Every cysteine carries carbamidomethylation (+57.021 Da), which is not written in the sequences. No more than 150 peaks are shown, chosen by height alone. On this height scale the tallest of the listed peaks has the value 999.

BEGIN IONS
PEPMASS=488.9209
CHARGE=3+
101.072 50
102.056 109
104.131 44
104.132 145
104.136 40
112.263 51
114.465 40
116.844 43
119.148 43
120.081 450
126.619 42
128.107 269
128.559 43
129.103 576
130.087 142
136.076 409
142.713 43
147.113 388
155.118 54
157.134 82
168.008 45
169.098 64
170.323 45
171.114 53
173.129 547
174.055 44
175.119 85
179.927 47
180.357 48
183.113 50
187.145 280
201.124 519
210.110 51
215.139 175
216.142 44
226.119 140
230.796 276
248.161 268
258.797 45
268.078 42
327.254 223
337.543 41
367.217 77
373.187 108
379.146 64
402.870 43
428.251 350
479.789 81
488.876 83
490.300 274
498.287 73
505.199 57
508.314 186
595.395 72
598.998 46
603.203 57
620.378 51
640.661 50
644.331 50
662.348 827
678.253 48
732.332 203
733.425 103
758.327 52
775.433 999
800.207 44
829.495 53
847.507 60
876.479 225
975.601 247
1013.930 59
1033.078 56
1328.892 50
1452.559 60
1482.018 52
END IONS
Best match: KGPNGYDPQFITK
Chance of being right: 90%
Other candidates: n/a
Error: -0.0 ppm
Bonds covered: 4 of 12
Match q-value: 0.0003
Organism: Mus musculus
Residues whose order the peaks leave open: K1-D7, P8-Q9, F10-I11
Peaks accounted for:
  147.113 y1
  248.161 y2
  508.314 y4
  733.425 y6
  367.217 y6^2+
  732.332 b7
  129.103 y1-18
  130.087 y1-17
  169.098 b2-17
  373.187 int. PQF
  101.072 imm(Q)
  120.081 imm(F)
  136.076 imm(Y)

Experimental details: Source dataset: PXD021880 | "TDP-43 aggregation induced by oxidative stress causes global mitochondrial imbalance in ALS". The sample analysed here came from Mus musculus. Enzymatic digestion was performed using trypsin. What were the spectra measured on? Q Exactive HF. Peaks come from MaxQuant's processed lists, in which most multiply charged fragments are given as 1+.